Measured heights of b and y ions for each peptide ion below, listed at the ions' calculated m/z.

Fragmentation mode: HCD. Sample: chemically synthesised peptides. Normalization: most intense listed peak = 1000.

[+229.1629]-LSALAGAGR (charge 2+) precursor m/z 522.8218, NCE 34
702.389 : 1000 y8+
343.254 : 580 b1+
614.407 : 540 b4+
175.119 : 480 y1+
742.466 : 480 b6+
501.323 : 440 b3+
685.445 : 380 b5+
813.503 : 330 b7+
870.525 : 260 b8+
430.286 : 230 b2+
431.236 : 190 y5+
544.320 : 170 y6+
615.357 : 170 y7+
360.199 : 130 y4+
232.140 : 50 y2+
303.178 : 30 y3+
216.122 : 20 y5++

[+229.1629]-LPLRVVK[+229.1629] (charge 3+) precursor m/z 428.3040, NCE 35
343.254 : 1000 b1+
376.276 : 667 y1+
475.344 : 655 y2+
470.829 : 483 y6++
574.413 : 437 y3+
355.250 : 322 b4++
553.391 : 241 b3+
404.784 : 80 b5++
454.318 : 69 b6++
365.760 : 57 y4++
238.176 : 23 y2++
940.651 : 23 y6+

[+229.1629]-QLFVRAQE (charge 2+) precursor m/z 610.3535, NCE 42
618.381 : 1000 b3+
471.313 : 800 b2+
358.229 : 770 b1+
717.450 : 330 b4+
602.326 : 280 y5+
437.279 : 240 b5++
862.478 : 220 y7+
749.394 : 160 y6+
503.257 : 120 y4+
536.827 : 60 b7++
148.060 : 50 y1+
276.119 : 50 y2+

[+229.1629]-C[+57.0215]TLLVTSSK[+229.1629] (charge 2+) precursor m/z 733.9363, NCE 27
717.417 : 1000 b4+
750.456 : 890 y5+
651.387 : 860 y4+
816.485 : 740 b5+
604.333 : 670 b3+
390.201 : 640 b1+
376.276 : 560 y1+
863.540 : 470 y6+
550.340 : 440 y3+
491.249 : 400 b2+
1077.672 : 290 y8+
463.308 : 280 y2+
976.624 : 190 y7+
917.533 : 130 b6+

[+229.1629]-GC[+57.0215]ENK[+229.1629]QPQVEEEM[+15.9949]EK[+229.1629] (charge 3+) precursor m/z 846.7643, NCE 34
588.316 : 1000 b6++
700.871 : 571 b8++
814.927 : 365 b10++
750.406 : 317 b9++
376.276 : 222 y1+
524.286 : 206 b5++
879.448 : 206 b11++
943.970 : 143 b12++
505.318 : 127 y2+
1175.624 : 111 b6+
576.265 : 95 b3+
1039.482 : 79 y6+
636.842 : 63 b7++
652.354 : 63 y3+
682.334 : 63 y9++
781.396 : 63 y4+
910.439 : 63 y5+
1363.661 : 63 y9+
287.192 : 48 b1+
690.308 : 48 b4+
447.222 : 32 b2+
1017.487 : 32 b13++
1047.566 : 32 b5+
1082.009 : 32 b14++
1138.550 : 32 y7+
982.014 : 16 y12++

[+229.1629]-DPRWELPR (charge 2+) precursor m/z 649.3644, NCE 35
477.269 : 1000 y7++
345.197 : 160 b1+
175.119 : 70 y1+
700.378 : 50 y5+
953.532 : 50 y7+
385.256 : 40 y3+
272.172 : 20 y2+
428.743 : 10 y6++
457.240 : 10 b5++

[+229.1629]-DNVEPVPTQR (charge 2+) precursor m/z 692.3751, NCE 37
687.351 : 1000 b4+
697.399 : 910 y6+
883.472 : 590 b6+
175.119 : 520 y1+
345.197 : 440 b1+
459.240 : 410 b2+
558.308 : 400 b3+
501.278 : 360 y4+
1039.553 : 330 y9+
784.404 : 280 b5+
826.442 : 180 y7+
925.510 : 110 y8+
1209.631 : 80 b9+
303.178 : 70 y2+
1081.573 : 40 b8+
600.346 : 30 y5+
404.225 : 20 y3+

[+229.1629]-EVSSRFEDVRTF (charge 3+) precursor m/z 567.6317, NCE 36
590.296 : 1000 b8++
522.303 : 550 y4+
637.330 : 90 y5+
766.373 : 90 y6+
913.441 : 90 y7+
458.281 : 80 b2+
545.313 : 80 b3+
359.213 : 70 b1+
394.727 : 70 b5++
532.782 : 70 b7++
639.830 : 70 b9++
166.086 : 50 y1+
267.134 : 50 y2+
632.345 : 40 b4+
671.841 : 40 y11++
423.235 : 20 y3+
468.261 : 10 b6++
622.307 : 10 y10++

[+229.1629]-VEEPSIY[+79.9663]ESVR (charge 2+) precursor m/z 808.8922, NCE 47
175.119 : 1000 y1+
458.281 : 650 b2+
587.324 : 560 b3+
329.239 : 550 b1+
361.219 : 410 y3+
771.409 : 360 b5+
274.187 : 180 y2+
1030.460 : 150 y8+
884.493 : 120 b6+
490.262 : 70 y4+
684.377 : 70 b4+
733.292 : 40 y5+
846.376 : 30 y6+

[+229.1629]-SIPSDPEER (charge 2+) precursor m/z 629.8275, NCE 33
530.257 : 1000 y4+
729.398 : 730 b5+
430.286 : 220 b2+
304.162 : 160 y2+
175.119 : 120 y1+
317.202 : 120 b1+
829.369 : 100 y7+
955.493 : 50 b7+
942.453 : 20 y8+
1084.536 : 20 b8+
614.371 : 10 b4+

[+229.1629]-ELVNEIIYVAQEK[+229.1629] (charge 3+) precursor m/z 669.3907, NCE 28
704.414 : 1000 y4+
633.377 : 818 y3+
376.276 : 621 y1+
505.318 : 606 y2+
927.535 : 545 b6+
1040.619 : 515 b7+
814.451 : 424 b5+
803.482 : 318 y5+
966.546 : 227 y6+
483.777 : 151 y6++
1203.682 : 151 b8+
317.192 : 106 y3++
352.711 : 91 y4++
571.365 : 91 b3+
685.408 : 61 b4+
1079.630 : 45 y7+
1302.751 : 45 b9+
402.245 : 30 y5++
540.319 : 30 y7++
1373.788 : 30 b10+

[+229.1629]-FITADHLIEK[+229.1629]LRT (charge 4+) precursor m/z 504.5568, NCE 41
777.434 : 1000 b5+
494.821 : 938 y6++
551.363 : 938 y7++
377.239 : 525 b1+
490.323 : 513 b2+
591.370 : 325 b3+
457.750 : 312 b6++
619.893 : 250 y8++
438.279 : 175 y5++
662.407 : 175 b4+
373.758 : 125 y4++
413.598 : 112 y8+++
677.406 : 75 y9++
712.925 : 75 y10++
763.449 : 62 y11++
875.551 : 50 y5+
988.635 : 50 y6+
276.167 : 38 y2+
514.292 : 38 b7++
1101.719 : 38 y7+
120.066 : 25 y1+
389.251 : 25 y3+
451.940 : 25 y9+++
542.992 : 25 b10+++
746.509 : 25 y4+
819.991 : 25 y12++
914.493 : 25 b6+
475.619 : 12 y10+++

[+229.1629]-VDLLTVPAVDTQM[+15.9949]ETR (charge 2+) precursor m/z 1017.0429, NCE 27
870.550 : 1000 b6+
444.266 : 890 b2+
1163.536 : 610 y10+
670.434 : 580 b4+
771.481 : 480 b5+
781.351 : 420 y6+
557.350 : 390 b3+
329.239 : 340 b1+
276.167 : 210 y2+
1252.735 : 140 b10+
175.119 : 110 y1+
1363.652 : 90 y12+
1262.604 : 70 y11+
896.378 : 50 y7+
1589.820 : 50 y14+
1038.640 : 40 b8+
405.209 : 30 y3+
1137.708 : 30 b9+
1476.736 : 30 y13+
680.303 : 20 y5+
1066.483 : 20 y9+
1704.847 : 20 y15+